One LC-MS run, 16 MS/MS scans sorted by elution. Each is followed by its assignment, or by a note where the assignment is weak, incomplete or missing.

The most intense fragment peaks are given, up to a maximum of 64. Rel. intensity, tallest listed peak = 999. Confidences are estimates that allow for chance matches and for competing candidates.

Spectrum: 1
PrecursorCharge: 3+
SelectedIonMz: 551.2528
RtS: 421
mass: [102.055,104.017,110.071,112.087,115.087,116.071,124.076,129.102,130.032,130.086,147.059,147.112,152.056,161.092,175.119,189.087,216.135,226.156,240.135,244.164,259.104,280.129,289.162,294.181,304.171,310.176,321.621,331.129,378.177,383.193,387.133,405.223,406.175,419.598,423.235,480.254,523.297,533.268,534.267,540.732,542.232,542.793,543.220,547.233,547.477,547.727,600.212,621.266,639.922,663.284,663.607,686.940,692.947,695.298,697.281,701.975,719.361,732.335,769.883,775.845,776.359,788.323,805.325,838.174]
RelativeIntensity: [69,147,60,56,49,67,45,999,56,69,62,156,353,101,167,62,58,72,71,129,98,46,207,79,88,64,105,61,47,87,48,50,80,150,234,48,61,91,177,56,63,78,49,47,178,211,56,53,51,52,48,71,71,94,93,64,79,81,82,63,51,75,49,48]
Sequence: TSGQNDSKEDTVENK, 60%; another sequence or form, 40%
Ions assigned: 129.102 (y1-H2O) | 147.112 (y1) | 161.092 (a2) | 695.298 (y12-NH3++) | 732.335 (y13++) | 130.086 (y1-NH3) | 102.055 (imm(E)) | 775.845 (y14++) | 189.087 (b2)

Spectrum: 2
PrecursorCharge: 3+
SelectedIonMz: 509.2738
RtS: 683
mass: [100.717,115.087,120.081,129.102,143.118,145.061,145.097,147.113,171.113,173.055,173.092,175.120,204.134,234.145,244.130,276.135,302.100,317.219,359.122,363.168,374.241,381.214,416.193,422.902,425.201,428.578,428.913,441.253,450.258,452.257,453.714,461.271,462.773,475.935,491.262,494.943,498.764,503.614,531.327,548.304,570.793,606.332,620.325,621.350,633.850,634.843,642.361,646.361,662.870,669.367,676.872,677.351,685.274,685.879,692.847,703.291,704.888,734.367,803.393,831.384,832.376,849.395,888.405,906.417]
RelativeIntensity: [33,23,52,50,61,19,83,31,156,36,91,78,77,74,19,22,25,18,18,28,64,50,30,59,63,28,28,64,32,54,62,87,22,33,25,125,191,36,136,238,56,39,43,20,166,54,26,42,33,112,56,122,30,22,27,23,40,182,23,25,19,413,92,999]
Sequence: none found

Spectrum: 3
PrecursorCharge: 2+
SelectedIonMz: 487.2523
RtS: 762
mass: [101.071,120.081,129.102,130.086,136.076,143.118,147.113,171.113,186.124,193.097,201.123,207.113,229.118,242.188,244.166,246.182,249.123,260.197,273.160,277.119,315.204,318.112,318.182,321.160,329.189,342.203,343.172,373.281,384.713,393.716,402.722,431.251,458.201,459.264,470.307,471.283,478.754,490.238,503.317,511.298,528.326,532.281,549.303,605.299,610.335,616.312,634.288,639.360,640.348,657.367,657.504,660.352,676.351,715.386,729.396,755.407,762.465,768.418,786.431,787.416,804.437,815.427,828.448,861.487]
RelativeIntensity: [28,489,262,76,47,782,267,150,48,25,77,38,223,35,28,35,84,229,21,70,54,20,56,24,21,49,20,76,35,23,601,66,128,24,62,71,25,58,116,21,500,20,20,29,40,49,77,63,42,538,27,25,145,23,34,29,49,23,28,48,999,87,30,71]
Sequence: no confident match
A peptide near this m/z would explain some peaks: GIFEGRPAK/2 at m/z 487.78, with 147.113 (y1) | 171.113 (b2) | 315.204 (y3) | 318.182 (b3) | 528.326 (y5) | 657.367 (y6) | 804.437 (y7)

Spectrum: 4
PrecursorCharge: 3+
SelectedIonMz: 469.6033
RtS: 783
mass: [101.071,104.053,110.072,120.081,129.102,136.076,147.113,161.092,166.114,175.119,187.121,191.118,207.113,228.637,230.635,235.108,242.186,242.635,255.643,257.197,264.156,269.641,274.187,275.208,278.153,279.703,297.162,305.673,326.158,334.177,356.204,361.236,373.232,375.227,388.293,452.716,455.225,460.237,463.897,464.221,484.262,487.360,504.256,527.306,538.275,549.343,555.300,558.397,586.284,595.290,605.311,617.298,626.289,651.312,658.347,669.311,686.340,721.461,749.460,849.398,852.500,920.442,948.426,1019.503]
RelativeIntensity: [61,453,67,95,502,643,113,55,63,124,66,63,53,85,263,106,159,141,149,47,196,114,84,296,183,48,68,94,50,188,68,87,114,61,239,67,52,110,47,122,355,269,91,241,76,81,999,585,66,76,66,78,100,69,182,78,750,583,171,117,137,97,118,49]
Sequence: ARQQAMYAVIKK, 99%
PTMs: none; Monoisotopic mass: 1405.7864 Da; From protein: Redoxin domain protein (Amuc_0260, B2UMF4)
Ions assigned: 555.300 (b5) | 686.340 (b6) | 136.076 (imm(Y)) | 558.397 (y5) | 721.461 (y6) | 129.102 (y1-H2O) | 104.053 (imm(M)) | 484.262 (b4) | 275.208 (y2) | 487.360 (y4) | 527.306 (a5) | 388.293 (y3) | 334.177 (internal-YAV) | 278.153 (b5++) | 658.347 (a6) | 242.186 (internal-IK) | 242.635 (b4++) | 852.500 (y7) | 849.398 (b7) | 269.641 (b5-NH3++) | 147.113 (y1) | 235.108 (internal-YA) | 920.442 (b8) | 361.236 (y6++) | 669.311 (b6-NH3) | 538.275 (b5-NH3) | 356.204 (b3) | 101.071 (imm(Q)) | 207.113 (internal-YA-CO) | 1019.503 (b9) | 279.703 (y5++) | 257.197 (y2-H2O)

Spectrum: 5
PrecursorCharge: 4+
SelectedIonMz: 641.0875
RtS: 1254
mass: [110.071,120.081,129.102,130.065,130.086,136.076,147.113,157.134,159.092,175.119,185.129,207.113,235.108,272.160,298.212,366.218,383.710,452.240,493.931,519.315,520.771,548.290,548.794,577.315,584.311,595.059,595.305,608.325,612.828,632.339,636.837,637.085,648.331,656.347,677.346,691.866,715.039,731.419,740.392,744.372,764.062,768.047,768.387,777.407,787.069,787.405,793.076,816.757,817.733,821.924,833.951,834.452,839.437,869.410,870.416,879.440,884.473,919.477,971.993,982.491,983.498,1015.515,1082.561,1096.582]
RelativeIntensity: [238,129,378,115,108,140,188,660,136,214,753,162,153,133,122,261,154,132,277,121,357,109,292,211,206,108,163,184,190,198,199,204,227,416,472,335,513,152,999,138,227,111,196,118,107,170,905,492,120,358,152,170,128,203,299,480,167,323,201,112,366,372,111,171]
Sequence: LASFLSGKDYPASAIHGDKSQGRR, 99%
PTMs: none; Monoisotopic mass: 2560.3146 Da; From protein: DEAD-box ATP-dependent RNA helicase RhpA (Amuc_0015, B2UL73)
Ions assigned: 740.392 (y14++) | 793.076 (y22+++) | 185.129 (b2) | 157.134 (a2) | 715.039 (y20+++) | 816.757 (y23+++) | 879.440 (y16++) | 677.346 (y19+++) | 656.347 (y12++) | 1015.515 (y19++) | 821.924 (y15++) | 520.771 (y9++) | 691.866 (y13++) | 919.477 (b9) | 493.931 (y14+++) | 366.218 (y6++) | 110.071 (imm(H)) | 764.062 (y21+++) | 648.331 (y18+++) | 175.119 (y1) | 577.315 (y10++) | 637.085 (p-NH3++++ M+1) | 971.993 (y18++) | 636.837 (p-NH3++++) | 612.828 (y11++) | 595.305 (y22++++ M+1) | 207.113 (internal-SF-CO) | 235.108 (internal-SF) | 731.419 (y6) | 136.076 (imm(Y)) | 744.372 (b22+++) | 272.160 (b3) | 452.240 (y8++) | 120.081 (imm(F)) | 1082.561 (b10) | 548.290 (y15+++) | 130.086 (y3+++) | 595.059 (y22++++)

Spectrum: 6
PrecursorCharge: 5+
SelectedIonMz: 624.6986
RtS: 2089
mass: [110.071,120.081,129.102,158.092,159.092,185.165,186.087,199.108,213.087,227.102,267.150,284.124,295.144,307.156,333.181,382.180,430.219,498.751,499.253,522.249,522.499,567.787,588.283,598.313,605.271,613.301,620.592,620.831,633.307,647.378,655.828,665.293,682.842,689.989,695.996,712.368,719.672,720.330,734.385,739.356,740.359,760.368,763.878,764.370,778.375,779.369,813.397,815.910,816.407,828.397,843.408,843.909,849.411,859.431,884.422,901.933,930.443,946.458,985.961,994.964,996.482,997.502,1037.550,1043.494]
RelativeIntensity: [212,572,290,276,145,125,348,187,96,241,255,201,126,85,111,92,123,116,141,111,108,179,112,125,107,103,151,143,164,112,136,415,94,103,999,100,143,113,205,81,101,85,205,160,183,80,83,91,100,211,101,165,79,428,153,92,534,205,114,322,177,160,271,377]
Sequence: FFSPDALANAPEGFECLDAKHPDWKGEK, 99%
PTMs: none; Monoisotopic mass: 3118.4495 Da; From protein: Pyruvate flavodoxin/ferredoxin oxidoreductase domain protein (Amuc_0799, B2UQ98)
Ions assigned: 695.996 (y18+++) | 120.081 (imm(F)) | 930.443 (y16++) | 859.431 (y7) | 665.293 (b6) | 1043.494 (y18++) | 186.087 (internal-AN) | 994.964 (y17++) | 129.102 (y1-H2O) | 158.092 (internal-AN-CO) | 267.150 (a2) | 227.102 (internal-PE) | 110.071 (imm(H)) | 828.397 (y14++) | 763.878 (y13++) | 284.124 (internal-PDA) | 199.108 (internal-PE-CO) | 778.375 (b7) | 996.482 (y8) | 159.092 (imm(W)) | 719.672 (y19+++) | 499.253 (y8++ M+1) | 655.828 (y11++) | 295.144 (b2) | 598.313 (y10++) | 430.219 (y7++) | 498.751 (y8++) | 985.961 (y17-H2O++) | 333.181 (y3) | 712.368 (y12++) | 213.087 (internal-PD) | 382.180 (b3) | 901.933 (y15++) | 760.368 (b7-H2O) | 849.411 (b8)
Probable co-eluting peptide: TLREYAPDWVMHLAAESHVDR/4 at m/z 624.81, with 734.385 (b6) | 884.422 (y8) | 946.458 (b8) | 997.502 (y9)

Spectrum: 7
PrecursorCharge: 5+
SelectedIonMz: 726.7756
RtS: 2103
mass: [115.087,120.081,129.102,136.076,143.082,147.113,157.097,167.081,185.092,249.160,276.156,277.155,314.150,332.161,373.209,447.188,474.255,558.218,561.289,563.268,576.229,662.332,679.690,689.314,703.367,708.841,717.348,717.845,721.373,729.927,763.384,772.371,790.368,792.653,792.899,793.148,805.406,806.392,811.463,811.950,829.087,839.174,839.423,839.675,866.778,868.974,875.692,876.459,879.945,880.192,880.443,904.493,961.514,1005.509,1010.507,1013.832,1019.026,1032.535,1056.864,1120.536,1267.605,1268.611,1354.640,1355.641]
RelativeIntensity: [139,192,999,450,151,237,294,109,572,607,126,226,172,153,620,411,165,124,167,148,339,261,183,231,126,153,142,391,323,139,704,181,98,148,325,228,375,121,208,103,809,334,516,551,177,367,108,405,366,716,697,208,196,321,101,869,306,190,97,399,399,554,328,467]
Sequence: IYSVKPAGDTLAVANRVMNTHREMLDALSAEEK, 90%
PTMs: none; Monoisotopic mass: 3628.8342 Da; From protein: Alpha-N-acetylglucosaminidase (Amuc_1220, B2URG0)
Ions assigned: 129.102 (y1-H2O) | 1013.832 (y28+++) | 829.087 (y22+++) | 249.160 (a2) | 136.076 (imm(Y)) | 805.406 (y21+++) | 147.113 (y1) | 277.155 (b2) | 1032.535 (b10) | 772.371 (y20+++) | 866.778 (y23+++) | 563.268 (y5) | 276.156 (y2) | 806.392 (y14-H2O++)

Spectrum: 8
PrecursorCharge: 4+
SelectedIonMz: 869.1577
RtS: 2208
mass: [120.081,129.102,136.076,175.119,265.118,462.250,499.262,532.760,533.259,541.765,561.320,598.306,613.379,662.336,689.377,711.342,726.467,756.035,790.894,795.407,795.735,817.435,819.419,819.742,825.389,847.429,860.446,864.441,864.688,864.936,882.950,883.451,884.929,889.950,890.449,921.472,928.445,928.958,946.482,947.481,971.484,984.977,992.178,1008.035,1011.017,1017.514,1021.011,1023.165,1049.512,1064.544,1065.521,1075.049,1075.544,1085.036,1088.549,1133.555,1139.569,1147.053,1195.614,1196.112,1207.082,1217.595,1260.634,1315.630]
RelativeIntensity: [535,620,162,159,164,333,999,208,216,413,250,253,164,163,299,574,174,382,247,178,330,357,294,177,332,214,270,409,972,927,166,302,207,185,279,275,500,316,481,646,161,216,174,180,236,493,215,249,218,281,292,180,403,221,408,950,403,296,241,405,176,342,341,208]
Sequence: EYNPNGGLSEFPAELSFQSYYKYSRQQRD, 90%
PTMs: none; Monoisotopic mass: 3472.5960 Da; From protein: Exosortase system-associated protein, TIGR04073 family (Amuc_0794, B2UQ93)
Ions assigned: 1133.555 (y18++) | 120.081 (imm(F)) | 928.445 (y14++) | 756.035 (y18+++) | 1023.165 (y26+++) | 1085.036 (y17++) | 1049.512 (y16++) | 984.977 (y15++) | 884.929 (y13++) | 1207.082 (y19++) | 265.118 (a2) | 136.076 (imm(Y))
Probable co-eluting peptide: RAAAEPDNKELQEQLAQFSKEAAEQQVALCR/4 at m/z 868.69, with 175.119 (y1) | 462.250 (y4) | 499.262 (b5) | 561.320 (y5) | 689.377 (y6) | 711.342 (b7) | 817.435 (y7) | 825.389 (b8) | 946.482 (y8) | 1017.514 (y9) | 1195.614 (b11) | 1217.595 (y11)

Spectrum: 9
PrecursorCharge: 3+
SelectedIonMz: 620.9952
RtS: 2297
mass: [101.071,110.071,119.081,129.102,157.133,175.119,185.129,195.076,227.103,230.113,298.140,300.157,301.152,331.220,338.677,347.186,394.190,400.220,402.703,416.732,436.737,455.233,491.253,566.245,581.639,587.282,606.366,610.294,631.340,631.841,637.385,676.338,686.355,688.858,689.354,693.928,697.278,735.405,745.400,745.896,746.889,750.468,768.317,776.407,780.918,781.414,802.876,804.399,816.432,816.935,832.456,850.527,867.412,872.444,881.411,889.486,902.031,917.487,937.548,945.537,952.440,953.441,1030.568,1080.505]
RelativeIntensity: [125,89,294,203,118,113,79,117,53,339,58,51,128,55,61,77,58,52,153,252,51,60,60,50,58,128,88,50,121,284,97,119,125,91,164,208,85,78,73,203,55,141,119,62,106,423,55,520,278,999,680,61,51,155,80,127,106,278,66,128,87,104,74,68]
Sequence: TQAALDALMIFPEERR, 99%
PTMs: none; Monoisotopic mass: 1859.9564 Da; From protein: Polyprenyl synthetase (Amuc_1264, B2URK4)
Ions assigned: 230.113 (b2) | 816.432 (y14++) | 301.152 (b3) | 101.071 (imm(Q)) | 686.355 (y5) | 631.340 (y10++) | 175.119 (y1) | 780.918 (y13++) | 688.858 (y11++) | 745.400 (y12++) | 331.220 (y2)
Probable co-eluting peptide: ERYLNQILPEAFAAVK/3 at m/z 621.35, with 606.366 (y6) | 676.338 (b5) | 735.405 (y7) | 804.399 (b6) | 832.456 (y8) | 917.487 (b7) | 945.537 (y9) | 1030.568 (b8)

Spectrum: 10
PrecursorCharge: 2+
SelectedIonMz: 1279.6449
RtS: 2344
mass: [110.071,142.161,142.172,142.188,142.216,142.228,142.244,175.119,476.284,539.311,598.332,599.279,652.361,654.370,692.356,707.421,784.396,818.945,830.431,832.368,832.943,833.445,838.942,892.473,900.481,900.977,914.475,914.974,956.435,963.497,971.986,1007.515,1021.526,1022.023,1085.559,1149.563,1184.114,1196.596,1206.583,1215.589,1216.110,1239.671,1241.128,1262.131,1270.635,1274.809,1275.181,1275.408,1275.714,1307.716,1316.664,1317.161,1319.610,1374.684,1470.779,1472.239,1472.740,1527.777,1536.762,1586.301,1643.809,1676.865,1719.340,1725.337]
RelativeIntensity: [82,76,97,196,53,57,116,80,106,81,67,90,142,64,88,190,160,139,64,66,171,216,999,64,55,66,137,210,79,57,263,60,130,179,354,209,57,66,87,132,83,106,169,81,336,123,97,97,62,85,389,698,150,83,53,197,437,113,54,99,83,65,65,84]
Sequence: SSSPAMRDMLKDLYASISESKNK, 90%
PTMs: none; Monoisotopic mass: 2557.2516 Da; From protein: Uncharacterized protein (Amuc_0126, B2ULS6)
Ions assigned: 1270.635 (p-H2O++) | 1149.563 (b21++) | 1319.610 (b12) | 476.284 (y4) | 1239.671 (y11) | 692.356 (y6) | 1206.583 (b22++) | 832.368 (b8) | 892.473 (y8)

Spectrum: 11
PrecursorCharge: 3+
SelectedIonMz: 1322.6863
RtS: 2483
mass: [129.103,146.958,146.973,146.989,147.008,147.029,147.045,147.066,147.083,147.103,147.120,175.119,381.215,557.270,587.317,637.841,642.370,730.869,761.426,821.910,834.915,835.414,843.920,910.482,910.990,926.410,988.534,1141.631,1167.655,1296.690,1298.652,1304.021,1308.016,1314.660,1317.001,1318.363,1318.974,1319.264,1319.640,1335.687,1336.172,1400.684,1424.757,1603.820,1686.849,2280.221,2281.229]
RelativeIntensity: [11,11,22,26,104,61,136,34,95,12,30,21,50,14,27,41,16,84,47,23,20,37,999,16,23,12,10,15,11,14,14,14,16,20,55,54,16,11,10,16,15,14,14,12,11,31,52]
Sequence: RLMGLAPVSLEEGAPANLVVFDPEGETPVTDETLRSR, 90%
PTMs: none; Monoisotopic mass: 3965.0204 Da; From protein: Dihydroorotase, multifunctional complex type (Amuc_0111, B2ULR2)
Ions assigned: 843.920 (y15++) | 730.869 (y13++) | 1317.001 (p-NH3+++) | 2281.229 (b22 M+1) | 381.215 (y6++) | 761.426 (y6) | 637.841 (y11++) | 835.414 (y15-NH3++) | 2280.221 (b22) | 587.317 (y10++) | 910.990 (b18++ M+1) | 175.119 (y1) | 834.915 (y15-H2O++) | 910.482 (b18++) | 1335.687 (y25++) | 642.370 (b6) | 1424.757 (b14) | 1296.690 (b12) | 1298.652 (y24-NH3++) | 1686.849 (y15) | 1167.655 (b11)

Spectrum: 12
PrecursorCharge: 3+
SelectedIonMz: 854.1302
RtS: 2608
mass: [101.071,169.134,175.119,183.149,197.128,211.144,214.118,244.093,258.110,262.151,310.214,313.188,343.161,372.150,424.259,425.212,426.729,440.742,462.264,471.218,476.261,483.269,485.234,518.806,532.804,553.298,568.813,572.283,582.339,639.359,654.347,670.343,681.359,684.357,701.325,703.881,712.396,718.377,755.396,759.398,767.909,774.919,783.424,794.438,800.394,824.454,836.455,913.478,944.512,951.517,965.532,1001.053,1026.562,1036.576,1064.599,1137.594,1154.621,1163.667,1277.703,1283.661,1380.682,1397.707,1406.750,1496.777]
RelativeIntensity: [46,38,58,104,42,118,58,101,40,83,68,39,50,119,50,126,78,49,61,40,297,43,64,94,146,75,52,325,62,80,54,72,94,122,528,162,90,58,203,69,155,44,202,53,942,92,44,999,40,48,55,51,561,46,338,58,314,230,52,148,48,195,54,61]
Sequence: VPSKEEIAPIVNEQLIVEFYSR, 99%
PTMs: none; Monoisotopic mass: 2559.3585 Da; From protein: Small ribosomal subunit protein uS4 (rpsD, B2UNG3)
Ions assigned: 913.478 (y7) | 800.394 (y6) | 1026.562 (y8) | 701.325 (y5) | 1064.599 (b10) | 572.283 (y4) | 1154.621 (y9) | 476.261 (b9++) | 1163.667 (b11) | 783.424 (b7) | 1397.707 (y11) | 703.881 (b13++) | 767.909 (b14++) | 1283.661 (y10) | 532.804 (b10++) | 425.212 (y3) | 684.357 (internal-PSKEEI) | 372.150 (internal-NEQ) | 211.144 (internal-PI) | 183.149 (internal-PI-CO) | 244.093 (internal-NE) | 681.359 (internal-PIVNEQ) | 824.454 (b15++) | 262.151 (y2) | 639.359 (b12++) | 553.298 (internal-PIVNE) | 670.343 (b6) | 759.398 (b14-NH3++) | 310.214 (internal-PIV) | 485.234 (internal-NEQL) | 582.339 (b11++) | 1496.777 (y12) | 1137.594 (y9-NH3) | 214.118 (internal-VN) | 175.119 (y1) | 1406.750 (b13) | 1277.703 (b12) | 568.813 (y9-H2O++) | 343.161 (internal-VNE) | 424.259 (internal-PIVN) | 1380.682 (y11-NH3) | 951.517 (b9) | 101.071 (imm(Q)) | 836.455 (b8-H2O) | 197.128 (b2) | 258.110 (internal-EQ) | 471.218 (internal-VNEQ) | 313.188 (internal-PSK) | 169.134 (a2)

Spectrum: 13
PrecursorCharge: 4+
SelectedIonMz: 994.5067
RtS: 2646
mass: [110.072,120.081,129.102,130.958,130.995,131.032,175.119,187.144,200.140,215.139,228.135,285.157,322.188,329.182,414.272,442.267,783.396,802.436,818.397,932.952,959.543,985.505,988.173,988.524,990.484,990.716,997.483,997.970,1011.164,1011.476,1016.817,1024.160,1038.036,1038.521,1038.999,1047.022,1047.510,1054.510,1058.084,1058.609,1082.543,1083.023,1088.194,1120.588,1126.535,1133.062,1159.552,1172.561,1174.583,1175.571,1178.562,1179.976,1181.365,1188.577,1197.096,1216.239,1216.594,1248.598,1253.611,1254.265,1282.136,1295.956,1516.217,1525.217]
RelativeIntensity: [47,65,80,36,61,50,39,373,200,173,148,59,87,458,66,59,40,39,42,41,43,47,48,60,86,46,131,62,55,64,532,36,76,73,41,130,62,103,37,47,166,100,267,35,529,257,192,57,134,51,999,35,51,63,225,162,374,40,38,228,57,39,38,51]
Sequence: TINIGVDTLPMFPLDASDRNRTSPFAFTGNKFEFR, 90%
PTMs: none; Monoisotopic mass: 3973.9785 Da; From protein: Glutamine synthetase catalytic region (Amuc_1258, B2URJ8)
Ions assigned: 1178.562 (y31+++) | 1016.817 (y26+++) | 1126.535 (y29+++) | 329.182 (b3) | 1216.594 (y10) | 187.144 (a2) | 1088.194 (y28+++) | 1254.265 (y33+++) | 1159.552 (y30+++) | 215.139 (b2) | 1216.239 (y32+++) | 1174.583 (y20++) | 1054.510 (y27+++) | 322.188 (y2) | 1038.036 (y17++) | 120.081 (imm(F)) | 442.267 (b4) | 1175.571 (b32+++) | 783.396 (y20+++) | 175.119 (y1) | 1516.217 (y26-NH3++)

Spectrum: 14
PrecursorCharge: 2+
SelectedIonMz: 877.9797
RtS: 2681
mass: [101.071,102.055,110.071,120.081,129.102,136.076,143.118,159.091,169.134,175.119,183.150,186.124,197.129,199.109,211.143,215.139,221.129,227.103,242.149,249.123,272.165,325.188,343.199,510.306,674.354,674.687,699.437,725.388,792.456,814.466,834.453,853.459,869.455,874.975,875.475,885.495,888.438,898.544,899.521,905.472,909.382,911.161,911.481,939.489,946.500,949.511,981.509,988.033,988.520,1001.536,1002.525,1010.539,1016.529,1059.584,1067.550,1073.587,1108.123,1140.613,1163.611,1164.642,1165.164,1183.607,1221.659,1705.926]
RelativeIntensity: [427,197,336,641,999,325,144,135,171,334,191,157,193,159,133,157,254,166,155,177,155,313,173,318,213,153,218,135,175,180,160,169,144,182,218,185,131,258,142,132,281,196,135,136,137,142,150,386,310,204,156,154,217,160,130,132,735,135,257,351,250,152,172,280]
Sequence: no peptide assigned

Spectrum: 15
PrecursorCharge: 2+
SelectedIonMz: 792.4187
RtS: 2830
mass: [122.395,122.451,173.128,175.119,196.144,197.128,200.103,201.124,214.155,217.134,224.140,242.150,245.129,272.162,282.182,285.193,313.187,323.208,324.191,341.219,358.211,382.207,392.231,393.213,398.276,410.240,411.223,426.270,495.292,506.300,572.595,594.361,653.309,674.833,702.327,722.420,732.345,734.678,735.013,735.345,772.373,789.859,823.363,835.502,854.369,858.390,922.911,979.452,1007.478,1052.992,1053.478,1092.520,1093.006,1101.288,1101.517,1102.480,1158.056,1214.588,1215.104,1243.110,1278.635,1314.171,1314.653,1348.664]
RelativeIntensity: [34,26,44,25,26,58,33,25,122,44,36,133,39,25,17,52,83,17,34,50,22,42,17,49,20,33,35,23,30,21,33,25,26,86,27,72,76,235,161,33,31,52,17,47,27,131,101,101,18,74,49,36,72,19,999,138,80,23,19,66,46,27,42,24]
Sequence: unassigned

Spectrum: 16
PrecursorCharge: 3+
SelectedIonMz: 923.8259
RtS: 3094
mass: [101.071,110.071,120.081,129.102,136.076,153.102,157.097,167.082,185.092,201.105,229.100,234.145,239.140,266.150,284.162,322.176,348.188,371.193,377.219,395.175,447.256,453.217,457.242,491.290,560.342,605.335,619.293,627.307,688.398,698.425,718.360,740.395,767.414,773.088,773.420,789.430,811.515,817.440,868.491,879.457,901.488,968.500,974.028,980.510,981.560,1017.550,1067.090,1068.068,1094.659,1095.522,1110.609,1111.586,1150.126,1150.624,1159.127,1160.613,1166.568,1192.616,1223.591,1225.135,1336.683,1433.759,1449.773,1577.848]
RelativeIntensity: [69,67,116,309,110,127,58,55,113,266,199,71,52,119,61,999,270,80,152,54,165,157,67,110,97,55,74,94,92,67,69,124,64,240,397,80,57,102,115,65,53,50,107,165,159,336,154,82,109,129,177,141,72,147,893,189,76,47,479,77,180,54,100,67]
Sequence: (-17.03)-QLPMPSVSGAQIKLLGADYEQLVNSK, 99%
PTMs: cyclisation to pyroglutamate on the N-terminus; Monoisotopic mass: 2768.4419 Da; From protein: Beta-hexosaminidase Amuc_2136 (Amuc_2136, B2UPR7)
Ions assigned: 322.176 (b3) | 1159.127 (y22++) | 1223.591 (y11) | 1017.550 (y19++) | 129.102 (y1-H2O) | 348.188 (y3) | 201.105 (internal-PM-CO) | 229.100 (internal-PM) | 1336.683 (y12) | 1110.609 (y21++) | 447.256 (y4) | 980.510 (y8) | 453.217 (b4) | 1067.090 (y20++) | 1150.624 (y22-NH3++) | 1095.522 (y9) | 266.150 (internal-PSV-H2O) | 185.092 (internal-PS) | 136.076 (imm(Y)) | 974.028 (y18++) | 817.440 (y7) | 1449.773 (y13) | 560.342 (y5) | 688.398 (y6) | 371.193 (internal-EQL) | 789.430 (y14++) | 1166.568 (y10) | 619.293 (b6-H2O) | 1150.126 (y22-H2O++) | 234.145 (y2) | 718.360 (b7-H2O) | 101.071 (imm(Q)) | 1577.848 (y14) | 284.162 (internal-PSV) | 157.097 (internal-PS-CO) | 167.082 (internal-PS-H2O) | 901.488 (y16-NH3++) | 968.500 (b19-NH3++) | 1192.616 (b12)

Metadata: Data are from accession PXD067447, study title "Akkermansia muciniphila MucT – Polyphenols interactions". Material from Akkermansia muciniphila ATCC BAA-835 was analysed. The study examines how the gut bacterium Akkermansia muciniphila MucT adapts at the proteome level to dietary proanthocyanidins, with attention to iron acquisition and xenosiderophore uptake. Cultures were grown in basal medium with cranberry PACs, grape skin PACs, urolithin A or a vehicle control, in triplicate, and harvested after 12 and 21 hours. Conditions of this sample: strain: MucT (ATCC BAA-835); material: cells; medium: basal medium; treatment: vehicle control; time: 12 h. The enzyme used for digestion was trypsin. Instrument: Orbitrap Exploris 480; fragmentation: HCD.